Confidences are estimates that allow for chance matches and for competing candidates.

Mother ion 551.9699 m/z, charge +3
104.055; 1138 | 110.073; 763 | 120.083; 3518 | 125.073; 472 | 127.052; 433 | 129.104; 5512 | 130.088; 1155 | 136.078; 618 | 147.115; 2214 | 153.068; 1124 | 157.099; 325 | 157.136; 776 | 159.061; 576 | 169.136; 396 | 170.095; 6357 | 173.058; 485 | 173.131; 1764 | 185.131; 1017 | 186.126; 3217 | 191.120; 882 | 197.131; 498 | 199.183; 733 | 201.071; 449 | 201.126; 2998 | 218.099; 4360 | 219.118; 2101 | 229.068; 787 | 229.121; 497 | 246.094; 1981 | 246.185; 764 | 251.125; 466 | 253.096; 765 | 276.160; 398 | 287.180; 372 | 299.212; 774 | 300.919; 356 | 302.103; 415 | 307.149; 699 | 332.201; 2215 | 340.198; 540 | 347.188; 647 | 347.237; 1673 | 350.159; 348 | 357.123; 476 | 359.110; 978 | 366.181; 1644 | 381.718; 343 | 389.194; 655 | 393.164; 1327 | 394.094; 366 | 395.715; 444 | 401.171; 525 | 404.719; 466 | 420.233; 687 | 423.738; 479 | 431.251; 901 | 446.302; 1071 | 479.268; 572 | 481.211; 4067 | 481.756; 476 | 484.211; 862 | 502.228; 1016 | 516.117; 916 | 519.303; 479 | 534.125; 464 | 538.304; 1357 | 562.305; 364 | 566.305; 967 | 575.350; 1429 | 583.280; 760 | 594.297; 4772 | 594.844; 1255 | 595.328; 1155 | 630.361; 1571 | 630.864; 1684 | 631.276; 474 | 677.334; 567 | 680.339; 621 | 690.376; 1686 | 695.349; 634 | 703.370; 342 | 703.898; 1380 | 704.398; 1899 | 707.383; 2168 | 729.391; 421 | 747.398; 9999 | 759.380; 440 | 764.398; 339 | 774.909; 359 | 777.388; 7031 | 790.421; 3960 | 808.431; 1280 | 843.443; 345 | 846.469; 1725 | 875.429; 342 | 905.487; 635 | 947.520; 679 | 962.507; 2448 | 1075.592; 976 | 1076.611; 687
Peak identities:
y1	147.115
y2	246.185
y3	347.237
y4	446.302
y5	575.350
y6	690.376
y7	747.398
y8	846.469
y8^2	423.738
y9	947.520
b2	229.121
b3	366.181
b4	481.211
b5	594.297
b6	707.383
b7	808.431
b7^2	404.719
y1-H2O	129.104
y1-NH3	130.088
y7-H2O	729.391
b7-H2O	790.421
b7-H2O^2	395.715
a2	201.126
a5	566.305
internal GDE	302.103
internal VGDE	401.171
internal IHDI	479.268
immonium H	110.073
Top candidate: DIHDILTVGDEVTVK
Chance of being right: 99%
Competing matches: n/a
Modifications: none | Chemical formula: C72H120N18O26 | Theoretical neutral mass: 1652.8621 Da | From protein: Putative RNA degradation protein (BTBSAS_60010, A0A1D2JZ21)

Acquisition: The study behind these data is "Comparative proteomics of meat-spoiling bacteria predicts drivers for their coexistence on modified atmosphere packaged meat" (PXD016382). Recorded for this sample: material: bacterial cells; medium: meat simulation medium; time: exponential growth phase. Protease used: trypsin. Setup: Q Exactive HF-X, HCD.